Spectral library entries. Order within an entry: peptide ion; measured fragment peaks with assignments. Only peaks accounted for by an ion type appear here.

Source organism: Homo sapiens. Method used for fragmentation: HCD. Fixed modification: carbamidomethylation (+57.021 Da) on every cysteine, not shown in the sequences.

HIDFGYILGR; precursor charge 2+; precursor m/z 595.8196
[110.07] 100 imm H
[120.08] 38 imm F
[136.08] 13 imm Y
[158.09] 4 y1-17
[175.12] 17 y1
[201.12] 6 internal-ID-28
[223.16] 84 a2
[229.12] 4 internal-ID
[251.15] 30 b2
[328.20] 4 y3-17
[348.17] 7 b3-18
[366.18] 6 b3
[483.19] 4 internal-DFGY
[678.39] 9 y6
[825.46] 28 y7
[940.49] 67 y8
[1053.57] 25 y9
Estimated confidence: 99%